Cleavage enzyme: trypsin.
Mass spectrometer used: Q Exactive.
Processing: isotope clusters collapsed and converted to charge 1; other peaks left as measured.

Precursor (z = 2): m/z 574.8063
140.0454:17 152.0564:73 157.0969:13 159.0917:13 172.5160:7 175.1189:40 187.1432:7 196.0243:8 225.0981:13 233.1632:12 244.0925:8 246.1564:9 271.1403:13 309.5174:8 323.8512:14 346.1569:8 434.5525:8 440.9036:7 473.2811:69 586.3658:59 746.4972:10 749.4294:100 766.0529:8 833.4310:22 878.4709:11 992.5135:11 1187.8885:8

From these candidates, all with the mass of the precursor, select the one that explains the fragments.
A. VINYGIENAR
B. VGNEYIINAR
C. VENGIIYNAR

Option B, VGNEYIINAR. b and y ions that find a matching peak: 2 for A, 9 for B and 3 for C.

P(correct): 99%
Fragment annotation: 157.10 [b2] | 175.12 [y1] | 244.09 [int NE] | 246.16 [y2] | 271.14 [b3] | 473.28 [y4] | 586.37 [y5] | 749.43 [y6] | 878.47 [y7] | 992.51 [y8]